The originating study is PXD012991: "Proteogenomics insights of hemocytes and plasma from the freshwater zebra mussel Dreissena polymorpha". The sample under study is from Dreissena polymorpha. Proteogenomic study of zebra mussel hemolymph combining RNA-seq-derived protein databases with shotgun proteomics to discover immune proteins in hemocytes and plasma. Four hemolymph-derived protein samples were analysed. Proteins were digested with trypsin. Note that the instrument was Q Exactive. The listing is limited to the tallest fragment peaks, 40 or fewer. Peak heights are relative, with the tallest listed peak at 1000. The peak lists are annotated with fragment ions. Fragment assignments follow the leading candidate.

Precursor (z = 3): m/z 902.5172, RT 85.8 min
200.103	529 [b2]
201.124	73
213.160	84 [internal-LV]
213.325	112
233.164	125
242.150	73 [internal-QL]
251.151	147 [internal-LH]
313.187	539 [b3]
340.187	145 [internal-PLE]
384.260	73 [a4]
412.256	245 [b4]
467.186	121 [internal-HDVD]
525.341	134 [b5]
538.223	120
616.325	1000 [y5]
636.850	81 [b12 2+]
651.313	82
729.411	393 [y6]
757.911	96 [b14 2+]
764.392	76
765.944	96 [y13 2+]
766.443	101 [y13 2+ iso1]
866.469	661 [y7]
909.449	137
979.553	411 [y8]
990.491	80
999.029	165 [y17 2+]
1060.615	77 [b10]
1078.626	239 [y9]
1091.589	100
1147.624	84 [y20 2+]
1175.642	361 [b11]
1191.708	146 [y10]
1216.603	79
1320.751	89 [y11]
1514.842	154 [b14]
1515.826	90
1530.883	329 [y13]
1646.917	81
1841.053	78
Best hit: AQLVIIAHDVDPLELVLHLPALC(cam)R (0.90)
Chemical formula: C123H205N33O33S; Precursor mass error: +7.4 ppm; Share of listed intensity explained: 84%; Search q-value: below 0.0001; Neutral mass: 2704.530 Da